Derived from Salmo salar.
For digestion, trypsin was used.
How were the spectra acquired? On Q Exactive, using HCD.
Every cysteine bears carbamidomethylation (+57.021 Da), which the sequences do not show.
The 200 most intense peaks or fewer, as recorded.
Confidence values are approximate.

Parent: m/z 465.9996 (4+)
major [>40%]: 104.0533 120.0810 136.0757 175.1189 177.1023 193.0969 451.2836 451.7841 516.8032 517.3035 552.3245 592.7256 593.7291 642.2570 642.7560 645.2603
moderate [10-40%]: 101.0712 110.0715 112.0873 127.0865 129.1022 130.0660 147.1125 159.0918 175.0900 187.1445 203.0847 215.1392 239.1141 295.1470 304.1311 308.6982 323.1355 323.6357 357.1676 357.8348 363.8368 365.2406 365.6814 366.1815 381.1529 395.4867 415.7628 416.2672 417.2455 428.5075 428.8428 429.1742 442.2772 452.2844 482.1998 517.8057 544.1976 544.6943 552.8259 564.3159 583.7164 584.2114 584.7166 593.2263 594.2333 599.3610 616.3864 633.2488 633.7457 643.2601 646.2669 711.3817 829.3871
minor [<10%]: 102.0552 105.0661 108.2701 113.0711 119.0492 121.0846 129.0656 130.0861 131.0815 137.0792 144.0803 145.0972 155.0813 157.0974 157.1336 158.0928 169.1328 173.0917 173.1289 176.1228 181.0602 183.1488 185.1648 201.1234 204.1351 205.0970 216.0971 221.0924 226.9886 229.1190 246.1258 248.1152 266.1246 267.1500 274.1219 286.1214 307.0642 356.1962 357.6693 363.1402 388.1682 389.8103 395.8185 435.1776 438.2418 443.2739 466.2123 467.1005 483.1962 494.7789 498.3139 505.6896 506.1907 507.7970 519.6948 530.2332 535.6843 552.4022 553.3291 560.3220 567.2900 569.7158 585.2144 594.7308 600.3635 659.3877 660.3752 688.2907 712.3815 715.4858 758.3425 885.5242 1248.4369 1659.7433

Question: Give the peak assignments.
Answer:
175.1189  y1 +R
616.3864  y5
308.6982  y5 2+
365.2406  y6 2+ +I
415.7628  y7 2+ +T
451.2836  y8 2+ +A
516.8032  y9 2+ +M
552.3245  y10 2+ +A
530.2332  b4
645.2603  b5 +D
323.1355  b5 2+
758.3425  b6 +I
829.3871  b7 +A
158.0928  y1-NH3
498.3139  y4-NH3
599.3610  y5-NH3
442.2772  y8-H2O 2+
507.7970  y9-H2O 2+
274.1219  internal-AMA
286.1214  internal-MAT-H2O
304.1311  internal-MAT
381.1529  internal-HQD
482.1998  internal-THQD
101.0712  immonium Q
104.0533  immonium M
110.0715  immonium H
112.0873  immonium R-NH3
136.0757  immonium Y
137.0792  immonium Y isotope
176.1228  y1 isotope
323.6357  b5 2+ isotope
416.2672  y7 2+ isotope
451.7841  y8 2+ isotope
452.2844  y8 2+ 2nd isotope
517.3035  y9 2+ isotope
517.8057  y9 2+ 2nd isotope
552.8259  y10 2+ isotope
553.3291  y10 2+ 2nd isotope
600.3635  y5-NH3 isotope
646.2669  b5 isotope

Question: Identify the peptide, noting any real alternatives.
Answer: YTHQDIAMATITALRR (99%)

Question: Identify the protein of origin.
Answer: Fructose-bisphosphate aldolase (aldA, I0J1J3), residues 244 to 259; the same sequence is also encoded elsewhere (other genes: 1).

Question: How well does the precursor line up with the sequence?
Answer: The calculated m/z is 465.9992, so the error is +0.9 ppm.

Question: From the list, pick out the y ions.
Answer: y1, y5, y6, y7, y8, y9 and y10.